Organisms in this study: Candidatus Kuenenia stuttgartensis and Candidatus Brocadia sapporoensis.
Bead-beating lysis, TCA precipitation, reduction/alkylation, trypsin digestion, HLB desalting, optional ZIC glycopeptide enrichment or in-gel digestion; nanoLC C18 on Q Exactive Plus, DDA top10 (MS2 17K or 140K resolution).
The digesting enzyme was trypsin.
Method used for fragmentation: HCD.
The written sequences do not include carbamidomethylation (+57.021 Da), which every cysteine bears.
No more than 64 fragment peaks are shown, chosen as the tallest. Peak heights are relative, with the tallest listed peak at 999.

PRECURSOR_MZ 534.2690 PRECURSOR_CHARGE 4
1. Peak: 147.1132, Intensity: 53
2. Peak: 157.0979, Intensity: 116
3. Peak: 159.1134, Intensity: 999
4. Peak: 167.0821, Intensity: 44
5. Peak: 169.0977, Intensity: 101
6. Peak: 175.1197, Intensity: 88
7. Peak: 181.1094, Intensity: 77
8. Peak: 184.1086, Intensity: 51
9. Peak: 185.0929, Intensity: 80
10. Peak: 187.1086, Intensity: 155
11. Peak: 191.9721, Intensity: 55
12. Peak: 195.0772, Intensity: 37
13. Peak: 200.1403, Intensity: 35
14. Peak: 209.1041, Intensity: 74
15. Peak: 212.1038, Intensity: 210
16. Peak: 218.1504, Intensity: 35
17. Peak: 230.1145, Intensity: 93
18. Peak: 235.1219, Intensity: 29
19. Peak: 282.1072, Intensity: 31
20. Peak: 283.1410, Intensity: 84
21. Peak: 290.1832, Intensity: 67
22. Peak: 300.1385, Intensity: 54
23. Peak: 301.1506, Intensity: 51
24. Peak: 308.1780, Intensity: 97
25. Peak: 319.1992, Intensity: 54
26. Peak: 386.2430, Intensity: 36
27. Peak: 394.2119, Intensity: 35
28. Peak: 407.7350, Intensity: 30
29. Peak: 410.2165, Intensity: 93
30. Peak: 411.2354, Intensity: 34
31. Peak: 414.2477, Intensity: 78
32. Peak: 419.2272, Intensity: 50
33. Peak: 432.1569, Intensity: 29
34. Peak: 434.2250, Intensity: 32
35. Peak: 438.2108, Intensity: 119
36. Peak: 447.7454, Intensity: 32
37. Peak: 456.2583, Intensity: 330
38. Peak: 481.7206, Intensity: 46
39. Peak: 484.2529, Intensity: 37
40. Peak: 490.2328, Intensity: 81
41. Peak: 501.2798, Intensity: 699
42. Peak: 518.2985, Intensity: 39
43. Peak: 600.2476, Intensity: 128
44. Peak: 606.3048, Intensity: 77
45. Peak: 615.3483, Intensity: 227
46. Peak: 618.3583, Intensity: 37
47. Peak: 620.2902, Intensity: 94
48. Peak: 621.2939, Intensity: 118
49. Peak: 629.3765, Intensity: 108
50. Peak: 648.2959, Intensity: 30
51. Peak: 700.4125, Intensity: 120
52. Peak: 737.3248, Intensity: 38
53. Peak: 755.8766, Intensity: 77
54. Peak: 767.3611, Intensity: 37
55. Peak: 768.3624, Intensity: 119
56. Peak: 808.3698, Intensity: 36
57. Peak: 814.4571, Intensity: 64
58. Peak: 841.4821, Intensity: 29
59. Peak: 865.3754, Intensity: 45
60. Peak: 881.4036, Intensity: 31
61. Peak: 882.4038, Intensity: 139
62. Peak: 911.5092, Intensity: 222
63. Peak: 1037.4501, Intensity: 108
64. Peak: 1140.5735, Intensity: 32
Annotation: 175.1197 (y(1) +R); 501.2798 (y(5)); 629.3765 (y(6) +K); 700.4125 (y(7) +A); 814.4571 (y(8) +N); 407.7350 (y(8) 2+); 911.5092 (y(9) +P); 456.2583 (y(9) 2+); 1140.5735 (y(11) +ND); 755.8766 (y(15) 2+); 187.1086 (b(2) +SV); 484.2529 (y(5)-NH3); 447.7454 (y(9)-NH3 2+); 169.0977 (b(2)-H2O); 159.1134 (a(2)); 181.1094 (internal-AH-CO); 184.1086 (internal-PN-CO); 200.1403 (internal-AK); 209.1041 (internal-AH); 212.1038 (internal-PN); 230.1145 (internal-TQ); 235.1219 (internal-HP); 283.1410 (internal-PNA); 300.1385 (internal-PAM); 301.1506 (internal-TQA); 411.2354 (internal-PNAK); 432.1569 (internal-MAND); 438.2108 (internal-TQAH); 600.2476 (internal-PAMAND)
Sequences that fit:
1. SVTQAHPAMANDPNAKPTGAR 0.99
Mods: none | Mass error: +3.9 ppm | Bonds covered: 9 of 20 | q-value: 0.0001 | Order taken from the database: S1-V2, T3-H6, P7-A10, N11-D12, P17-A20
Likely co-fragmented peptide: SPNFGEDTAK [z=2] - 147.1132 (y(1)); 185.0929 (b(2)); 218.1504 (y(2)); 319.1992 (y(3)); 434.2250 (y(4)); 620.2902 (y(6)); 767.3611 (y(7)); 881.4036 (y(8))